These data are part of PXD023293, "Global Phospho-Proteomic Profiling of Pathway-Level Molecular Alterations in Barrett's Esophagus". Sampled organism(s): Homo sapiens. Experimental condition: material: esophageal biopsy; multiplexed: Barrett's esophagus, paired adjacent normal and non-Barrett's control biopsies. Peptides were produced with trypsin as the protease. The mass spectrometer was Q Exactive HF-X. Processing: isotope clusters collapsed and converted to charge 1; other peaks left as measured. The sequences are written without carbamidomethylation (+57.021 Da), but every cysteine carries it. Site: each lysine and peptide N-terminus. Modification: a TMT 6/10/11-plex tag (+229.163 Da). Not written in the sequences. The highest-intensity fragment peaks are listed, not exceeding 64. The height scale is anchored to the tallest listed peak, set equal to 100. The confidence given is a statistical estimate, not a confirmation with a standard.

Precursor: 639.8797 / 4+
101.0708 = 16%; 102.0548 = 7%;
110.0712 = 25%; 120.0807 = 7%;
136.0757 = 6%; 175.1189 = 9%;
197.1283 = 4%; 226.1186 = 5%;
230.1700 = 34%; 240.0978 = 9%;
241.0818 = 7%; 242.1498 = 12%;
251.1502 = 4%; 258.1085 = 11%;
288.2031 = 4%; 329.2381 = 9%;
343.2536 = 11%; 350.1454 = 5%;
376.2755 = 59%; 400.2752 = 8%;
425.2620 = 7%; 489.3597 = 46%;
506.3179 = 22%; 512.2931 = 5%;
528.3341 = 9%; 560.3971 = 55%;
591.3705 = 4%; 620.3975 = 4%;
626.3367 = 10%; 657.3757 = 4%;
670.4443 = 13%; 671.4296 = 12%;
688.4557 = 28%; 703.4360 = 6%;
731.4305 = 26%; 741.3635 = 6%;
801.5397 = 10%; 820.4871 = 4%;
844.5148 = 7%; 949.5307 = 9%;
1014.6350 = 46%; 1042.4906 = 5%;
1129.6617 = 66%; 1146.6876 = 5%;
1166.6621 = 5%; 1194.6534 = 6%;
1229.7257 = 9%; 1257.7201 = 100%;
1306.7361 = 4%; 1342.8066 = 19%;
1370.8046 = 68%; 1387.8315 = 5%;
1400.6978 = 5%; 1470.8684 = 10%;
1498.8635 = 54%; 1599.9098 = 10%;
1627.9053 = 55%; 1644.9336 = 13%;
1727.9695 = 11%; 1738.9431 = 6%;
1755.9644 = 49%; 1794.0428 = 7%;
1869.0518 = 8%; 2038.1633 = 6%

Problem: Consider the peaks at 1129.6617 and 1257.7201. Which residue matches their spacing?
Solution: For a gap of 128.0584, the match is glutamine (Q), with residue mass 128.0586.

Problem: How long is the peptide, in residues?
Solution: Length: 16 residues.

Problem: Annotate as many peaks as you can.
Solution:
376.2755	y(1) +K
489.3597	y(2) +L
560.3971	y(3) +A
688.4557	y(4) +Q
801.5397	y(5) +L
329.2381	b(1) +V
400.2752	b(2) +A
528.3341	b(3) +Q
657.3757	b(4) +E
1014.6350	b(5) +K
1129.6617	b(6) +D
1257.7201	b(7) +Q
1370.8046	b(8) +L
1498.8635	b(9) +Q
1627.9053	b(10) +E
1755.9644	b(11) +Q
1869.0518	b(12) +L
670.4443	y(4)-18
671.4296	y(4)-17
1738.9431	b(11)-17
1229.7257	a(7)
1342.8066	a(8)
1470.8684	a(9)
1599.9098	a(10)
1727.9695	a(11)
240.0978	internal QE-18
242.1498	internal QL
258.1085	internal QE
101.0708	Q immonium
102.0548	E immonium
230.1700	tag ion

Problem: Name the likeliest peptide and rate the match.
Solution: VAQEKDQLQEQLQALK
ID confidence: firm

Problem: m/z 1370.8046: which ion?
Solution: That's b(8) at m/z 1370.8046, in other words the first 8 residues (VAQEKDQL), charge 1+.

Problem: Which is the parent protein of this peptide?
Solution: Nuclear mitotic apparatus protein 1 (NUMA1, Q14980), residues 693 to 708.